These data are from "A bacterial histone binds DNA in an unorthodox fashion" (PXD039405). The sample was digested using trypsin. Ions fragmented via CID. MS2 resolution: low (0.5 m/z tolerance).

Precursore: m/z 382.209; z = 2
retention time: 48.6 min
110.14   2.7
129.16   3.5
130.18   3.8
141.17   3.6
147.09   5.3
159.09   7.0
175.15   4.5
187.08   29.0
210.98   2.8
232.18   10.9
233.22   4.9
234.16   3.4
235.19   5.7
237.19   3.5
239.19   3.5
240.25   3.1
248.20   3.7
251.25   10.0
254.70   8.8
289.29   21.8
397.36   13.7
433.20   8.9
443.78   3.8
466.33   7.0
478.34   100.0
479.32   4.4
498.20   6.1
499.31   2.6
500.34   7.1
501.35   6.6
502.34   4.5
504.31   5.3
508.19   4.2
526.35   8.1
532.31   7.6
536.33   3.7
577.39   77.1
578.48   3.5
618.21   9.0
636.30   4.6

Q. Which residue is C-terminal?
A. It is arginine (R).

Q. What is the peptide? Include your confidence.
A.
  GEVFVGR (prob. 95%)

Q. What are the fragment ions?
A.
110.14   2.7 ?
129.16   3.5 ?
130.18   3.8 ?
141.17   3.6 ?
147.09   5.3 ?
159.09   7.0 a2
175.15   4.5 y1
187.08   29.0 b2
210.98   2.8 ?
232.18   10.9 y2
233.22   4.9 ?
234.16   3.4 ?
235.19   5.7 ?
237.19   3.5 ?
239.19   3.5 ?
240.25   3.1 ?
248.20   3.7 ?
251.25   10.0 ?
254.70   8.8 ?
289.29   21.8 y5(2+)
397.36   13.7 ?
433.20   8.9 b4
443.78   3.8 ?
466.33   7.0 ?
478.34   100.0 y4
479.32   4.4 y4 13C
498.20   6.1 ?
499.31   2.6 ?
500.34   7.1 ?
501.35   6.6 ?
502.34   4.5 ?
504.31   5.3 a5
508.19   4.2 ?
526.35   8.1 ?
532.31   7.6 b5
536.33   3.7 ?
577.39   77.1 y5
578.48   3.5 y5 13C
618.21   9.0 ?
636.30   4.6 ?